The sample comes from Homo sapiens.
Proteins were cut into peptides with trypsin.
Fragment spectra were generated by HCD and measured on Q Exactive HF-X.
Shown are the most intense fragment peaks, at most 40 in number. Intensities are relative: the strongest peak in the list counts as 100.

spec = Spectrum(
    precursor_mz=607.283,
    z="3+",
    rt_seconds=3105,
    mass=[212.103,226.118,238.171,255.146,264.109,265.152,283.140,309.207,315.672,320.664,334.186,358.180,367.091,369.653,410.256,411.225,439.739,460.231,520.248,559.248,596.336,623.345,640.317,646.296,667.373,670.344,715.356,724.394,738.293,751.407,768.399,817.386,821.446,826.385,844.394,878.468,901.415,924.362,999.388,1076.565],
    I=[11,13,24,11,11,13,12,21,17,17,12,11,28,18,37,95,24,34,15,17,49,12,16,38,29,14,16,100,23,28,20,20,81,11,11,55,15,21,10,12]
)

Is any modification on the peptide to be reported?
Yes, report phosphorylation on S7 and a SILAC label on K18.

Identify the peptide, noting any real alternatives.
1) DAPVHGS[+79.9663]PTGPGAWTASK[+4.0251] [99%]

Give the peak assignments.
mz,ion
212.10,int. GPG
226.12,int. PGA
238.17,y(2)
283.14,int. GPGA
309.21,y(3)
334.19,y(6) 2+
410.26,y(4)
411.23,y(8) 2+
439.74,y(9) 2+
520.25,b(5)
596.34,y(5)
646.30,b(7)-H3PO4
667.37,y(6)
670.34,y(14)-H3PO4 2+
724.39,y(7)
768.40,y(16)-H3PO4 2+
817.39,y(16) 2+
821.45,y(8)
844.39,b(9)-H3PO4
878.47,y(9)
901.42,b(10)-H3PO4
924.36,b(9)-H2O
999.39,b(10)
1076.57,y(11)

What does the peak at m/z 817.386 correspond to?
m/z 817.386 is due to y(16) 2+, that is, the last 16 residues (PVHGSPTGPGAWTASK), charge 2+.